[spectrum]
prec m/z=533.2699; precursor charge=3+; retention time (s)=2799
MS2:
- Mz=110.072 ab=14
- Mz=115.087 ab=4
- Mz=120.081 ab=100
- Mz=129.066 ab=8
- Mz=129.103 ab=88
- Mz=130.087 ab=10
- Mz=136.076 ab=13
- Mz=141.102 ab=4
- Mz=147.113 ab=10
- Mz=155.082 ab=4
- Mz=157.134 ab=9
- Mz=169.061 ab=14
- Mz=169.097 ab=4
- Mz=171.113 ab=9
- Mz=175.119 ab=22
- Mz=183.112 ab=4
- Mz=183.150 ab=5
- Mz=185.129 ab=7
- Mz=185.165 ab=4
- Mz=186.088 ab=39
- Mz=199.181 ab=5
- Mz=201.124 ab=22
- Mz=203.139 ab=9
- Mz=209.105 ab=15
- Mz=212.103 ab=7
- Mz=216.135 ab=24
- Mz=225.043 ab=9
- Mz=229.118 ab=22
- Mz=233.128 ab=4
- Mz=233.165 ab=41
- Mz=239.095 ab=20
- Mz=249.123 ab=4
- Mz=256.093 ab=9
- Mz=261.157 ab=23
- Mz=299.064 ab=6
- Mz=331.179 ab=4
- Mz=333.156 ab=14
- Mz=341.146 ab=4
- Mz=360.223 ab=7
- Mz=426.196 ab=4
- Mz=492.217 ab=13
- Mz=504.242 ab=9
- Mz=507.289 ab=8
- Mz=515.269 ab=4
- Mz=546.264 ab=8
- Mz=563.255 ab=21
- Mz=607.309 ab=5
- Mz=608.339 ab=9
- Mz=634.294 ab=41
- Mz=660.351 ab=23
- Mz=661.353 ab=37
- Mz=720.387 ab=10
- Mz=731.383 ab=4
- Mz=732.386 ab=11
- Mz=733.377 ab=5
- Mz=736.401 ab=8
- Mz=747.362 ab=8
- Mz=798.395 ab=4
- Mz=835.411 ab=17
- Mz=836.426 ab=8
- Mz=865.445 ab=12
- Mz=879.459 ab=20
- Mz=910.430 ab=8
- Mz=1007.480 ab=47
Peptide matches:
1) HAPDAAAVEQTFVNK, 0.99
PTMs: none
Elemental formula: C70H108N20O23
Calculated monoisotopic mass: 1596.7896 Da
Explained intensity: 41%
Bonds covered: 11 of 14
Species: Paracoccus denitrificans
Neutral mass: 1596.788 Da
Order not fixed by the main ion series: H1-A2, P3-A5
Interpreted peaks: 110.072 = imm H, 120.081 = imm F, 129.103 = y1-H2O+, 130.087 = y1-NH3+, 147.113 = y1+, 209.105 = b2+, 261.157 = y2+, 360.223 = y3+, 426.196 = int(PDAAA), 492.217 = b5+, 507.289 = y4+, 546.264 = b11++, 563.255 = b6+, 608.339 = y5+, 634.294 = b7+, 733.377 = b8+, 736.401 = y6+, 865.445 = y7+

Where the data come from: Sample species: Paracoccus denitrificans PD1222. Experimental condition: strain: PD1222; material: cells; time: mid-exponential phase; extract: SDS lysate, tryptic peptides (SP3). The proteins were cleaved with trypsin. The data come from Q Exactive.